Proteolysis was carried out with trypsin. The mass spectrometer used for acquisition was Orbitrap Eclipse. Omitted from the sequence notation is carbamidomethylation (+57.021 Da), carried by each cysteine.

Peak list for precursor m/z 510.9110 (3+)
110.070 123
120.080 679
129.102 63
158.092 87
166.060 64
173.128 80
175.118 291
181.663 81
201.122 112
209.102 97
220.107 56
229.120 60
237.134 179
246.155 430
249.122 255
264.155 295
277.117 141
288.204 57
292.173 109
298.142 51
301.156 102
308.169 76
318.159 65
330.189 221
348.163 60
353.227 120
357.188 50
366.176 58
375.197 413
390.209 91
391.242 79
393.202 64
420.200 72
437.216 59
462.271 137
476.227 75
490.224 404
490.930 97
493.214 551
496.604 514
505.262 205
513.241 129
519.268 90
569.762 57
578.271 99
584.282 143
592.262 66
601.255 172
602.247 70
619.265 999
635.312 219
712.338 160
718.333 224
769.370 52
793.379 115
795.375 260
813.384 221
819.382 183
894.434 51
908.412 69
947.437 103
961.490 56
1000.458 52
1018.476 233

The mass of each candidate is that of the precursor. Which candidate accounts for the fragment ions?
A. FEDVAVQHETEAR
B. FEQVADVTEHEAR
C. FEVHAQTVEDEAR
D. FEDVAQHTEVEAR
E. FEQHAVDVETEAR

Option C: FEVHAQTVEDEAR. The number of matched b and y ions is 4 for A, 4 for B, 15 for C, 4 for D and 6 for E.

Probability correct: 99%
Annotation: 175.118 y(1), 246.155 y(2), 375.197 y(3), 490.224 y(4), 619.265 y(5), 718.333 y(6), 819.382 y(7), 947.437 y(8), 1018.476 y(9), 578.271 y(10)^2, 277.117 b(2), 513.241 b(4), 584.282 b(5), 712.338 b(6), 813.384 b(7), 158.092 y(1)-NH3, 357.188 y(3)-H2O, 601.255 y(5)-H2O, 1000.458 y(9)-H2O, 348.163 b(6)-NH3^2, 795.375 b(7)-H2O, 569.762 b(10)-H2O^2, 249.122 a(2), 173.128 int. TV-CO, 201.122 int. TV, 209.102 int. HA, 229.120 int. EV, 237.134 int. VH, 308.169 int. VHA, 366.176 int. EVH, 110.070 immonium H, 120.080 immonium F